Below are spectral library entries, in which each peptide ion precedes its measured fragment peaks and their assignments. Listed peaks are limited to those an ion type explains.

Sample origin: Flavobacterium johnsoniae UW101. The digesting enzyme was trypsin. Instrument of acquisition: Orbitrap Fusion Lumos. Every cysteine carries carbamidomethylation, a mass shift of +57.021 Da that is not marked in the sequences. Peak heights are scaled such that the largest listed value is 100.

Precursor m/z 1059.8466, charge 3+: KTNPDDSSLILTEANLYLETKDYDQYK
186.086 14 (AN internal)
197.128 10 (LT-H2O internal)
200.138 8 (NL-CO internal)
213.086 10 (PD internal)
215.138 13 (LT internal)
228.133 9 (NL internal)
230.148 12 (b2)
231.097 19 (TE internal)
244.092 11 (DQ internal)
249.159 13 (LY-CO internal)
277.154 16 (LY internal)
297.119 13 (EAN-H2O internal)
299.171 16 (ANL internal)
310.175 25 (y2)
315.129 9 (EAN internal)
327.166 9 (b3-NH3)
328.113 18 (PDD internal)
344.191 15 (b3)
407.154 10 (YDQ internal)
416.177 11 (y6^2+)
420.223 13 (y3-H2O)
421.207 20 (y3-NH3)
438.232 20 (y3)
536.268 12 (b10^2+)
553.260 17 (y4)
556.270 20 (b5)
592.809 12 (b11^2+)
615.260 20 (PDDSSL internal)
634.328 21 (b12-H2O^2+)
643.334 21 (b12^2+)
671.297 19 (b6)
698.848 18 (b13-H2O^2+)
716.321 35 (y5)
800.396 11 (b15^2+)
827.347 14 (b8-H2O)
831.347 41 (y6)
845.363 17 (b8)
856.932 12 (b16^2+)
940.434 18 (b9-H2O)
958.442 100 (b9)
1053.511 19 (b10-H2O)
1071.525 99 (b10)
1102.045 11 (y18-NH3^2+)
1184.609 40 (b11)
1189.530 54 (y9)
1302.615 51 (y10)
1465.679 47 (y11)
ID confidence: very strong, 99%

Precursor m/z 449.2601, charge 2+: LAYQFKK
101.070 10 (immonium Q)
120.080 34 (immonium F)
129.101 81 (y1-H2O)
130.085 23 (y1-NH3)
136.075 87 (immonium Y)
147.112 34 (y1)
157.132 98 (a2)
185.127 45 (b2)
207.112 18 (AY-CO internal)
235.106 10 (AY internal)
248.137 4 (QF-CO internal)
257.196 8 (y2-H2O)
275.206 35 (y2)
276.134 9 (QF internal)
276.169 57 (FK internal)
292.128 50 (YQ internal)
348.192 4 (b3)
357.201 20 (y5^2+)
363.164 37 (AYQ internal)
392.718 10 (y6^2+)
404.226 6 (QFK internal)
422.274 58 (y3)
439.195 9 (YQF internal)
476.250 4 (b4)
510.231 7 (AYQF internal)
532.322 13 (y4-H2O)
533.307 20 (y4-NH3)
550.332 26 (y4)
713.394 91 (y5)
784.431 100 (y6)
ID confidence: very strong, 99%

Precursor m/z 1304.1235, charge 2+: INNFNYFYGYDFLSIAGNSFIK
211.107 8 (b2-NH3)
228.133 47 (b2)
229.092 34 (NN internal)
234.123 16 (NF-CO internal)
259.103 8 (GNS internal)
260.196 26 (y2)
262.117 40 (NF internal)
263.100 7 (DF internal)
278.111 9 (NY internal)
283.143 8 (YF-CO internal)
311.138 10 (YF internal)
314.180 6 (a3)
342.175 46 (b3)
376.160 38 (NNF internal)
376.184 7 (DFL internal)
407.263 18 (y3)
425.180 40 (FNY internal)
472.218 7 (b4-NH3)
489.244 12 (b4)
490.203 13 (NNFN internal)
494.295 15 (y4)
539.223 13 (NFNY internal)
586.263 14 (b5-NH3)
591.308 8 (y5-NH3)
608.339 16 (y5)
665.359 61 (y6)
736.395 100 (y7)
749.321 15 (b6-NH3)
766.347 20 (b6)
849.479 27 (y8)
936.510 55 (y9)
1049.591 26 (y10)
1196.658 35 (y11)
1311.686 23 (y12)
1474.745 10 (y13)
1531.765 48 (y14)
1694.824 31 (y15)
1841.894 10 (y16)
1842.900 18 (y16 M+1)
ID confidence: very strong, 99%

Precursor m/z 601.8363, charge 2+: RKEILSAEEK
129.101 29 (y1-H2O)
130.085 19 (y1-NH3)
147.112 40 (y1)
159.075 3 (SA internal)
201.086 4 (AE internal)
201.122 2 (LS internal)
241.080 2 (EE-H2O internal)
258.143 43 (y2-H2O)
259.091 5 (EE internal)
268.175 2 (b2-NH3)
276.154 44 (y2)
285.203 3 (b2)
288.117 3 (SAE internal)
387.186 11 (y3-H2O)
405.196 6 (y3)
414.244 9 (b3)
417.157 2 (SAEE internal)
455.259 3 (b8-H2O^2+)
464.263 8 (b8^2+)
476.232 8 (y4)
499.333 2 (a4)
520.274 2 (b9-NH3^2+)
527.328 8 (b4)
528.781 11 (b9^2+)
545.255 2 (y5-H2O)
563.263 12 (y5)
592.832 21 (prec-H2O^2+)
593.329 27 (prec-NH3^2+)
612.416 8 (a5)
640.410 18 (b5)
676.346 6 (y6)
699.443 2 (a6)
709.432 6 (b6-H2O)
727.440 10 (b6)
770.483 19 (a7)
781.455 2 (b7-NH3)
789.429 5 (y7)
798.478 25 (b7)
899.524 31 (a8)
910.494 9 (b8-NH3)
918.473 2 (y8)
927.519 100 (b8)
1028.566 25 (a9)
1038.551 3 (b9-H2O)
1039.539 3 (b9-NH3)
1046.566 4 (y9)
1056.560 60 (b9)
ID confidence: very strong, 99%